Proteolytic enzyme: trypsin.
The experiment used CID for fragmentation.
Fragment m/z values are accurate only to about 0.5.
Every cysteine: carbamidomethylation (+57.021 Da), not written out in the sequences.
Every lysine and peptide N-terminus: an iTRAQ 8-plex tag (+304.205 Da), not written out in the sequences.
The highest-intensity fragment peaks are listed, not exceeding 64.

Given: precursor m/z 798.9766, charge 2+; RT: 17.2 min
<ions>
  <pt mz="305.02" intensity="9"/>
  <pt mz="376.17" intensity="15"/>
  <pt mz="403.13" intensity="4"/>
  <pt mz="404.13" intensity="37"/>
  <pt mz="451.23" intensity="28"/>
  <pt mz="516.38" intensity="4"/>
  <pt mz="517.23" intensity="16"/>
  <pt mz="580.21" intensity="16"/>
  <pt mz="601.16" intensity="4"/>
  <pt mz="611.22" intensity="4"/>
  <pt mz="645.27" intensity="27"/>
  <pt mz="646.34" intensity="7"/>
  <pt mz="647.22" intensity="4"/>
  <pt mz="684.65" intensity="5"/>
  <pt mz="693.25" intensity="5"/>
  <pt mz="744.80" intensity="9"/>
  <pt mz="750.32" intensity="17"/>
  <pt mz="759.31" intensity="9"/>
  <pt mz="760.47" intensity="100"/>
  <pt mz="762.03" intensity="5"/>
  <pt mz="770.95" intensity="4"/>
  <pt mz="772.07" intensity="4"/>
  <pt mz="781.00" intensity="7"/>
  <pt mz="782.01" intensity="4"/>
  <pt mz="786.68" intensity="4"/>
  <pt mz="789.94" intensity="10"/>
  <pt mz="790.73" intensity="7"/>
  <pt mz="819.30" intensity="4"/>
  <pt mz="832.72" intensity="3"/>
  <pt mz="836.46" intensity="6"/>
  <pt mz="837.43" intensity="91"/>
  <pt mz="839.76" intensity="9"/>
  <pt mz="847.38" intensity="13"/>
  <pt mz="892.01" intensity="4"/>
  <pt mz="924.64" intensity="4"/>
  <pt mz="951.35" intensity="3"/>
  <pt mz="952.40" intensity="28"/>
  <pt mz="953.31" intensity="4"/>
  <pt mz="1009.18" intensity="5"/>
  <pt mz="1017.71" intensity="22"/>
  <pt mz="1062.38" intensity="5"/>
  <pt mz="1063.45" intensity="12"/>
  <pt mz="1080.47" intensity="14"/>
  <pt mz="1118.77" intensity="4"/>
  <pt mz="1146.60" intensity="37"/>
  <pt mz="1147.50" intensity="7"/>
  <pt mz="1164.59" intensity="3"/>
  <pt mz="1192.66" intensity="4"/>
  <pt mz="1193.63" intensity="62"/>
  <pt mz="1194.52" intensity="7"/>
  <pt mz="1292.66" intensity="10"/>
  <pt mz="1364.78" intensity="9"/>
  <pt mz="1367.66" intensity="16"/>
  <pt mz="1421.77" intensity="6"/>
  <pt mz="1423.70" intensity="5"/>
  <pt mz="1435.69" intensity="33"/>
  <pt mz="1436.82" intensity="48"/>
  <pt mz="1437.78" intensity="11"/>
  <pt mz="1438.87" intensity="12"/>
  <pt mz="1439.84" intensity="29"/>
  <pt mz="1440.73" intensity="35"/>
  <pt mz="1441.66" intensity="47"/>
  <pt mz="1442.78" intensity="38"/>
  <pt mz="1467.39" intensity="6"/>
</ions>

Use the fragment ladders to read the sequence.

A neutral mass of 1595.939 Da follows from the precursor at m/z 798.9766 with charge 2+.

y series | from C-terminus | start H2O + H+ (19.018):
y1 451.23: +432.21 = K(+304.21)
y2 580.21: +128.98 = E
y3 693.25: +113.04 = L/I
y4 750.32: +57.07 = G
y5 837.43: +87.11 = S
y6 952.40: +114.97 = D
y7 1080.47: +128.07 = Q
y8 1193.63: +113.16 = L/I
What remains between the final y ion and the whole peptide (MH+)? 403.32 = V with the terminal +304.21

b series (read from the N-terminus; start 1.007, a proton):
b1 404.13: +403.12 = V with the terminal +304.21
b2 517.23: +113.10 = L/I
b3 645.27: +128.04 = Q
b4 760.47: +115.20 = D
b5 847.38: +86.91 = S
b? 1146.60: +299.22 = perhaps L/I + W (order unknown)
Taking water and the last b ion from MH+ leaves 432.34 = K(+304.21)

The sequence assigned to this spectrum is VLQDSGLEK, and its computed mass is 1595.934 Da. The ladders do not distinguish L from I.

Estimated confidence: 99%
Matched peaks: b(4) (760.47), y(5) (837.43), y(8) (1193.63), b(8) (1146.60), b(1) (404.13), y(6) (952.40), y(1) (451.23), b(3) (645.27), y(4) (750.32), y(2) (580.21), b(2) (517.23), a(1) (376.17), y(7) (1080.47), b(5) (847.38), y(7)-NH3 (1063.45), precursor-H2O(2+) (789.94), y(8)+i (1194.52), b(3)+i (646.34), b(8)+i (1147.50), y(3) (693.25), y(7)-H2O (1062.38), y(6)+i (953.31)